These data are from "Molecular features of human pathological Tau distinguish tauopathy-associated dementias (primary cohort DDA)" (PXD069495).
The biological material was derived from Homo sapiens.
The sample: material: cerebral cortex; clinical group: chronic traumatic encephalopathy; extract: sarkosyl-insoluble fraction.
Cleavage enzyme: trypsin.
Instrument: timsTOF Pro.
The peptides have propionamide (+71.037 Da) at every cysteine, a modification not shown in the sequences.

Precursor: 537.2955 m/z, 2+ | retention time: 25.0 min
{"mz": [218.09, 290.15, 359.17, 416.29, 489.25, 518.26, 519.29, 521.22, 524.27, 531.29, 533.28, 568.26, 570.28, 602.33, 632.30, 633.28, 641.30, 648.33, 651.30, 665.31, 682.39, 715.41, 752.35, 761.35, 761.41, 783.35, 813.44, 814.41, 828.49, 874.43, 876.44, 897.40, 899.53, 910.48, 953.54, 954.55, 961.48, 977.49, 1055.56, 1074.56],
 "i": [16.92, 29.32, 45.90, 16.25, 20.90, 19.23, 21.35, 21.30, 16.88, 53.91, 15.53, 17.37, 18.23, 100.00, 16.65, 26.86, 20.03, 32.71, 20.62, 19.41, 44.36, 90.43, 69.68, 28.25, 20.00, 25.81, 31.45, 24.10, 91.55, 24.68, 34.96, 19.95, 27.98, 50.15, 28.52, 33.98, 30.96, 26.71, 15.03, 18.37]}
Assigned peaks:
531.29 y5
602.33 y6
715.41 y7
828.49 y8
899.53 y9
359.17 b3
813.44 b8
218.09 a2
Assignment: CALLAAQANK
Confidence: firm
Close rivals: -
PTMs: only the fixed ones; Elemental formula: C45H80N14O14S; Bonds covered: 6 of 9; From protein: Rabankyrin-5 (ANKFY1, Q9P2R3); Order not fixed by the main ion series: A6-A8, N9-K10